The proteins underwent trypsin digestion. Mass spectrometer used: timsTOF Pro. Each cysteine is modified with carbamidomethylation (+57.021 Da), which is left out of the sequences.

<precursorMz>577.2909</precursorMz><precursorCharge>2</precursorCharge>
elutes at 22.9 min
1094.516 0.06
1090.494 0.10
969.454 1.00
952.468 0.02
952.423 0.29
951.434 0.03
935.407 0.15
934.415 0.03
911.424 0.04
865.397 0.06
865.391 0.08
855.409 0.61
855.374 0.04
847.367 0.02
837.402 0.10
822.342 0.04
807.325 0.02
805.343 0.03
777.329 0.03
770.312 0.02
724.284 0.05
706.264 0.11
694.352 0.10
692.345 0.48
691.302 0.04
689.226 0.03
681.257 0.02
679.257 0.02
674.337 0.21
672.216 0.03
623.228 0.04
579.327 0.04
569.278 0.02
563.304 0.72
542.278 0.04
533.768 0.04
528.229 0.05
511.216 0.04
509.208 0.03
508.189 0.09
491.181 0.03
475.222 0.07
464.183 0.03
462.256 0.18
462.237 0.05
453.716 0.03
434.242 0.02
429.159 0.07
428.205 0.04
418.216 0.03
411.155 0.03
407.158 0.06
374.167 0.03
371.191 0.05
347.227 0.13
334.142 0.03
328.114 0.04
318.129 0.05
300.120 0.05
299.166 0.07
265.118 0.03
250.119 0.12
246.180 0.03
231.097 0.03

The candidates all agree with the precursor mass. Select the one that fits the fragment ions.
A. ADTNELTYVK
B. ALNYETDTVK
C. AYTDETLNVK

Answer: B
b and y ions matched in the spectrum: 1 for A, 10 for B and 1 for C.

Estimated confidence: firm, 99%
Fragment assignments: 231.097 [int ET], 246.180 [y2+], 299.166 [b3+], 300.120 [int TDT-H2O], 318.129 [int TDT], 347.227 [y3+], 407.158 [int NYE], 428.205 [y7++], 434.242 [a4+], 462.237 [b4+], 462.256 [y4+], 563.304 [y5+], 674.337 [y6-H2O+], 692.345 [y6+], 837.402 [y7-H2O+], 855.409 [y7+], 951.434 [y8-H2O+], 952.423 [y8-NH3+], 969.454 [y8+]